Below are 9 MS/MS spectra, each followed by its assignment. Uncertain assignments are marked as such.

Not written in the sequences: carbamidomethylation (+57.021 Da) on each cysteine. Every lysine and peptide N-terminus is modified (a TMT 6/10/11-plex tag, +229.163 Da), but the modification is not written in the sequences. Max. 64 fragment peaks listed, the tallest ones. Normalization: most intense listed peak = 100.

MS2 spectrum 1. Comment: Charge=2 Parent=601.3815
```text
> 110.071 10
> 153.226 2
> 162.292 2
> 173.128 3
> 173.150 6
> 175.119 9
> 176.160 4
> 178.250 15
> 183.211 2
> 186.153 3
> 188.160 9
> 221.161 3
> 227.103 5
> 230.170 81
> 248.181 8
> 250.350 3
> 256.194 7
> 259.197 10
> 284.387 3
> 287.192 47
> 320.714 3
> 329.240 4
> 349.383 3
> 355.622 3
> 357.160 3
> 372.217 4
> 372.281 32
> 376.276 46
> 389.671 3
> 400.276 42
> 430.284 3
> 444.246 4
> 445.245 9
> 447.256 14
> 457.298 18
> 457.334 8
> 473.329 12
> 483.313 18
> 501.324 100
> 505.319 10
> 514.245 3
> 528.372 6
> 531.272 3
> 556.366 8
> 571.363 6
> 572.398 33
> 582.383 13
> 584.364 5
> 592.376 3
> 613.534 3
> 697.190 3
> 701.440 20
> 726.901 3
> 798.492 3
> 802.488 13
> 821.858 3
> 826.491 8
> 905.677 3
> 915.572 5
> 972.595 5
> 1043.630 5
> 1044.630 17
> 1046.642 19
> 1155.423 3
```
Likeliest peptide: GITVPEK
Assignment confidence: 0.55
Interpreted peaks: 227.103 is int PE | 230.170 is tag ion | 259.197 is a1 | 287.192 is b1 | 372.281 is a2 | 376.276 is y1 | 400.276 is b2 | 473.329 is a3 | 483.313 is b3-H2O | 501.324 is b3 | 505.319 is y2 | 582.383 is b4-H2O | 584.364 is y3-H2O | 592.376 is prec-H2O^2 | 701.440 is y4 | 798.492 is a6 | 802.488 is y5 | 826.491 is b6 | 915.572 is y6

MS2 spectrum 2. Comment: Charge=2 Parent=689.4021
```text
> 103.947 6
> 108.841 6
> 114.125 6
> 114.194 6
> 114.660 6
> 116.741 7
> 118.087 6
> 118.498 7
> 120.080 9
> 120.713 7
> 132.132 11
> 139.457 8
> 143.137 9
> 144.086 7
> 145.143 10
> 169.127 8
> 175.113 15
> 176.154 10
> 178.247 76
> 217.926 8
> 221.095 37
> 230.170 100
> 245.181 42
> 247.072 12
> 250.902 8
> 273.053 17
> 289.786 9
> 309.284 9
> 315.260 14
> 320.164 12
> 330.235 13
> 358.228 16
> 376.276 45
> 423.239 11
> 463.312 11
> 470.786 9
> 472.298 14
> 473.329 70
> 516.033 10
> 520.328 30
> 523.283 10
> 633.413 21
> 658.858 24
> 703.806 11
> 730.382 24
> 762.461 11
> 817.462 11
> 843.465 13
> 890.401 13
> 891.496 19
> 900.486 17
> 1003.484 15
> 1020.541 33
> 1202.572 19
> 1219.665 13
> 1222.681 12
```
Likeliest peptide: unassigned

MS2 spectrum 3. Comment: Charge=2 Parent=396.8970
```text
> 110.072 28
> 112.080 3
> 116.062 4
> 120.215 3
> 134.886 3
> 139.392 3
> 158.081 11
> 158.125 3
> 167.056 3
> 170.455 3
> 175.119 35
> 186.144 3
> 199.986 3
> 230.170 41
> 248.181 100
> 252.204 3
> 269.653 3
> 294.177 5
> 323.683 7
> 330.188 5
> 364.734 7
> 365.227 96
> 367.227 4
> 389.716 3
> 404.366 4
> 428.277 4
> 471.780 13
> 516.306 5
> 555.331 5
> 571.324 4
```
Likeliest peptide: no peptide assigned

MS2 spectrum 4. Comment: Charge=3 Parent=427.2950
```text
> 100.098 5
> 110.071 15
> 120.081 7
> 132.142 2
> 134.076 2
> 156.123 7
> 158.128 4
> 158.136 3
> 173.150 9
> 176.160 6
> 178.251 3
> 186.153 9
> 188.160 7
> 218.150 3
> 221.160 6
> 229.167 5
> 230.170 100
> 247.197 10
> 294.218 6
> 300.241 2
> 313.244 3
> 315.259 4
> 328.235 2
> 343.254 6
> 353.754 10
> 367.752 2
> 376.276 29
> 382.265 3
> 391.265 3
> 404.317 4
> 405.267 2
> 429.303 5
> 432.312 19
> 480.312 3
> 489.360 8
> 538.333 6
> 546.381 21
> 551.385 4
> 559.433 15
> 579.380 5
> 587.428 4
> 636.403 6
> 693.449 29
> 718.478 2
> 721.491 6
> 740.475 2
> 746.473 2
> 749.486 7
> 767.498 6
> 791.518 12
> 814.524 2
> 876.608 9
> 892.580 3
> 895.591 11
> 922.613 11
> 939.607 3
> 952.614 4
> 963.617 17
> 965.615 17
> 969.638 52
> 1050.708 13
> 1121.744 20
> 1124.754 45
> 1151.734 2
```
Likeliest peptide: unassigned

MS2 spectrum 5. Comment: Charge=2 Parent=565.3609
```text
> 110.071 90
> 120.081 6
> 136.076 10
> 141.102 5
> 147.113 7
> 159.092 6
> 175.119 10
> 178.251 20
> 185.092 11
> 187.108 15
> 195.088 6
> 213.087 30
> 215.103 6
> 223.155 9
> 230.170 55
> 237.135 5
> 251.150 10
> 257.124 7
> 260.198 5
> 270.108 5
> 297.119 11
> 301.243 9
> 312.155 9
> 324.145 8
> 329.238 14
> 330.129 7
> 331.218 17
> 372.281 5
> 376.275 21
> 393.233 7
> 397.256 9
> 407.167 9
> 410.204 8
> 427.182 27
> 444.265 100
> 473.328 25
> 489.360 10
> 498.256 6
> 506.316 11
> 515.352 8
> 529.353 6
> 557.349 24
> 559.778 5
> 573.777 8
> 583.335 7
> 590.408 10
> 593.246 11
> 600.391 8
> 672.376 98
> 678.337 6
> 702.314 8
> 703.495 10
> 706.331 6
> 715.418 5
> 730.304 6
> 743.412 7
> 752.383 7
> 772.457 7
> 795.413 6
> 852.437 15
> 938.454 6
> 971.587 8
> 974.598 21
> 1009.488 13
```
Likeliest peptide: no reliable match

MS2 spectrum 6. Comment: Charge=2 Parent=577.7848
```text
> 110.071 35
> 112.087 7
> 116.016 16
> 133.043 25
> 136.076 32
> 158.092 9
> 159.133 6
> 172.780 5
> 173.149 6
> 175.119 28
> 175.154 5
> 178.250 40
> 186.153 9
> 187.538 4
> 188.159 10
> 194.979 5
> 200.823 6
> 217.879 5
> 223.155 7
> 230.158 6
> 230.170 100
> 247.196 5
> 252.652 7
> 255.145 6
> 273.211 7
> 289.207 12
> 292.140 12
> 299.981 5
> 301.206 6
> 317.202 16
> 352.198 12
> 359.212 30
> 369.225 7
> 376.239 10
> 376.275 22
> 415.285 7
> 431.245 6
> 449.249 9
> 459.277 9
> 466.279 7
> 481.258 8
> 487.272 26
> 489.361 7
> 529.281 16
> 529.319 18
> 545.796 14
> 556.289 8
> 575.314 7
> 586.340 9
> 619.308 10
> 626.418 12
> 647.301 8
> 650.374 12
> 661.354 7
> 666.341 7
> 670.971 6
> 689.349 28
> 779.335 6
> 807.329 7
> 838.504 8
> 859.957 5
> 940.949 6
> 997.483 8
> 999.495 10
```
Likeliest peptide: no reliable match

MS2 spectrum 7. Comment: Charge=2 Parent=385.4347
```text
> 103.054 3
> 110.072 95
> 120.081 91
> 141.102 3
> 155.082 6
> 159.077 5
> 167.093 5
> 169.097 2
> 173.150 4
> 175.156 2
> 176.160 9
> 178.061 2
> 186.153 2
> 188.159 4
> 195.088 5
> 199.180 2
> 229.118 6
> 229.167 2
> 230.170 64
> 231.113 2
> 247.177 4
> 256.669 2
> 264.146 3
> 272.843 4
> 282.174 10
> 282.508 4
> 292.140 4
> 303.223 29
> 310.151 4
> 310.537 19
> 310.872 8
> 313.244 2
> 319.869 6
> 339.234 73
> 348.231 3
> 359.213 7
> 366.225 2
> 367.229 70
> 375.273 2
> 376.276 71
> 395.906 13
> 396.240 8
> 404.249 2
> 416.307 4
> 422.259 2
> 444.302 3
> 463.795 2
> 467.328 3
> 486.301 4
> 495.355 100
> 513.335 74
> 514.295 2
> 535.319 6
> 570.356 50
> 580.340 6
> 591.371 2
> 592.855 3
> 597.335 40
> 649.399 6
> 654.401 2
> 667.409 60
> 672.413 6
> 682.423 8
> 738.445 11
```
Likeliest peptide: unassigned

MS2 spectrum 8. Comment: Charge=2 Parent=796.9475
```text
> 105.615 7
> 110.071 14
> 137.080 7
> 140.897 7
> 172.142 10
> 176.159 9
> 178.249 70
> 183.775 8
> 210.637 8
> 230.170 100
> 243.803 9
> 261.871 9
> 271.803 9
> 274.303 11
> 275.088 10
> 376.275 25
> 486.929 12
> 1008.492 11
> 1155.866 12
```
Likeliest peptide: not identified

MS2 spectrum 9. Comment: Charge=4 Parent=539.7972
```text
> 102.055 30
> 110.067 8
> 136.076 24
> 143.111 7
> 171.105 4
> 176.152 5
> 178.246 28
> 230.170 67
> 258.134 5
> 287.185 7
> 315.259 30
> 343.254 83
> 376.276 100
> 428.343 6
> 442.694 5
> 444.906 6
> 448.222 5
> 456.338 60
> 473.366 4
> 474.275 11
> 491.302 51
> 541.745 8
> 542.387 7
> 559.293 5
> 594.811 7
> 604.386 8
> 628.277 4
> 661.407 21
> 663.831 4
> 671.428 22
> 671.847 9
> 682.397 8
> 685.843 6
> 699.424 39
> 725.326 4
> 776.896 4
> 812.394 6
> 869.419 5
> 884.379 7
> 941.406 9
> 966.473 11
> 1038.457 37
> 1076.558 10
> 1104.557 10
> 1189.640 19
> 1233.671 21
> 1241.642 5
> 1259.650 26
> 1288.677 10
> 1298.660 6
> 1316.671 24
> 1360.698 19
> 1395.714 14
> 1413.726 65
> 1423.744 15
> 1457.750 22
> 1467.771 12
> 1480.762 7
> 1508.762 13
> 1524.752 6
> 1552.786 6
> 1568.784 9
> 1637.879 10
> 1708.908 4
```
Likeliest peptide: unknown

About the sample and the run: organism=Homo sapiens. The protease here was trypsin. The experiment used Q Exactive as its mass spectrometer.